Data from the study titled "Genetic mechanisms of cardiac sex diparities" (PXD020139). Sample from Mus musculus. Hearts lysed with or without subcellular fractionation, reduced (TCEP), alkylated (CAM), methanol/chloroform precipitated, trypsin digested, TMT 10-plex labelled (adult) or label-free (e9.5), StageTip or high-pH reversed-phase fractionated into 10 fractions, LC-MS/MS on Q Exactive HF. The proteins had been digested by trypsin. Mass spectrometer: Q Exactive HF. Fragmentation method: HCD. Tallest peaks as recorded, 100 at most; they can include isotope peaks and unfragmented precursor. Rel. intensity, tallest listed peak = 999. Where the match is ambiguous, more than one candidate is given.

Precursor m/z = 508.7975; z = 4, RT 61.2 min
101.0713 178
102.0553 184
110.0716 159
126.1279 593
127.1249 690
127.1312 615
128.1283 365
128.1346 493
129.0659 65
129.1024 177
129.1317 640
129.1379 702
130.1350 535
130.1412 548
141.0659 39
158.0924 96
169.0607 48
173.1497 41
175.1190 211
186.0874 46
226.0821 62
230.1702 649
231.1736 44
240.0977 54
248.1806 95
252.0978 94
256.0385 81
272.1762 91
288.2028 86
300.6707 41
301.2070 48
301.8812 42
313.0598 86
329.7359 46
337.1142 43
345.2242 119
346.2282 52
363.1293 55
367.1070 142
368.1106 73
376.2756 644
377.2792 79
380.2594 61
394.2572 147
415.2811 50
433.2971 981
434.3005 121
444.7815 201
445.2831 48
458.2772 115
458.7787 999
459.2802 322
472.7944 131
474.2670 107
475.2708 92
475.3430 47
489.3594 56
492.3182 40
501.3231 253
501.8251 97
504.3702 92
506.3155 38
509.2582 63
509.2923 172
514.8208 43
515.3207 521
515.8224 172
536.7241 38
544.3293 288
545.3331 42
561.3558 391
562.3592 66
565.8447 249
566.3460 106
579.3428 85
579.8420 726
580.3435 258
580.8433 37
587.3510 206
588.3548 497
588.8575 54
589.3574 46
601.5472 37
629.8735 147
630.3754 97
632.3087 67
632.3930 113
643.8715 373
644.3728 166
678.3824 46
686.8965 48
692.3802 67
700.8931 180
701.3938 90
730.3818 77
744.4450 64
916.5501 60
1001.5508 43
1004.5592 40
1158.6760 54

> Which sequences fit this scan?
1. [+229.1629]-AK[+229.1629]EELEQNAQGK[+229.1629]	0.99

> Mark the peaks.
101.0713 imm(Q) | 102.0553 imm(E) | 126.1279 reporter ion | 127.1249 reporter ion | 127.1312 reporter ion | 128.1283 reporter ion | 128.1346 reporter ion | 129.1317 reporter ion | 129.1379 reporter ion | 130.1350 reporter ion | 130.1412 reporter ion | 158.0924 internal NA-CO | 186.0874 internal NA | 230.1702 cleaved tag | 231.1736 cleaved tag isotope | 301.2070 b1 | 329.7359 b2++ | 376.2756 y1 | 377.2792 y1 isotope | 394.2572 b3++ | 433.2971 y2 | 434.3005 y2 isotope | 458.7787 b4++ | 459.2802 b4++ isotope | 506.3155 b5-H2O++ | 515.3207 b5++ | 515.8224 b5++ isotope | 544.3293 y3-NH3 | 545.3331 y3-NH3 isotope | 561.3558 y3 | 562.3592 y3 isotope | 579.8420 b6++ | 580.3435 b6++ isotope | 580.8433 b6++ 2nd isotope | 632.3930 y4 | 643.8715 b7++ | 644.3728 b7++ isotope | 692.3802 b8-NH3++ | 700.8931 b8++ | 701.3938 b8++ isotope | 916.5501 b4 | 1158.6760 b6

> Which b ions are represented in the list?
b1, b2, b3, b4, b5, b6, b7 and b8.

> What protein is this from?
Cardiomyopathy-associated protein 5 (Cmya5, Q70KF4), residues 387 to 398.